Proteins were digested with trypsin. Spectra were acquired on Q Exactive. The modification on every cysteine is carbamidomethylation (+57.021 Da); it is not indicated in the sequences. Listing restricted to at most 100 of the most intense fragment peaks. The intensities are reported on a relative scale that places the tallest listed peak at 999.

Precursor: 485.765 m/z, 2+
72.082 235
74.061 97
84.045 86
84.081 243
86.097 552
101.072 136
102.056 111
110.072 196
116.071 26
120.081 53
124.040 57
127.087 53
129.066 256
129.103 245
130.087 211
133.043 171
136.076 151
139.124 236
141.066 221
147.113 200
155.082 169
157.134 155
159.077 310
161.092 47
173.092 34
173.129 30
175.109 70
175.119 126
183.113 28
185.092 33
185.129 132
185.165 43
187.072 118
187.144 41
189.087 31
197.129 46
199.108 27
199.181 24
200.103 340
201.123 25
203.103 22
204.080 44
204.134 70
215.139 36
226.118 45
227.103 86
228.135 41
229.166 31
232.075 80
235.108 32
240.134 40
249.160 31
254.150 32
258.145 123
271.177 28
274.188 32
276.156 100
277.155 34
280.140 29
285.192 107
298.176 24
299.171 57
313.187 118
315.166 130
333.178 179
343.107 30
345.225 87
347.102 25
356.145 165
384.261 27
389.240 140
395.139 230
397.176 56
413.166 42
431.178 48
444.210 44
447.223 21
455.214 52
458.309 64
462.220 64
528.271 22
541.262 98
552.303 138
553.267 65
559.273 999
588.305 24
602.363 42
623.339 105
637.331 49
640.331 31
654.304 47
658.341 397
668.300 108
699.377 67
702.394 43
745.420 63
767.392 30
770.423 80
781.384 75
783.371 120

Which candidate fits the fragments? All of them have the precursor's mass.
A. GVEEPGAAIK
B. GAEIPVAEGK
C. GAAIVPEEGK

The peptide is GAAIVPEEGK (C). b and y ions matched in the spectrum: 1 for A, 5 for B and 11 for C.

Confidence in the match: 99%
Labelled peaks: 72.082 [imm V]; 84.045 [imm E-H2O]; 84.081 [imm K-NH3]; 86.097 [imm L/I]; 101.072 [a2]; 102.056 [imm E]; 129.066 [b2]; 129.103 [y1-H2O]; 130.087 [y1-NH3]; 147.113 [y1]; 200.103 [b3]; 204.134 [y2]; 280.140 [y5++]; 285.192 [a4]; 313.187 [b4]; 315.166 [y3-H2O]; 333.178 [y3]; 356.145 [int. PEE]; 413.166 [int. PEEG]; 444.210 [y4-H2O]; 455.214 [int. VPEE]; 462.220 [y4]; 541.262 [y5-H2O]; 559.273 [y5]; 640.331 [y6-H2O]; 658.341 [y6]; 767.392 [b8]
Probably co-isolated: GECAYLEK, 2+, precursor 485.22. Ions: 187.072 [b2]; 276.156 [y2]; 347.102 [b3]; 389.240 [y3]; 552.303 [y4]; 623.339 [y5]; 783.371 [y6]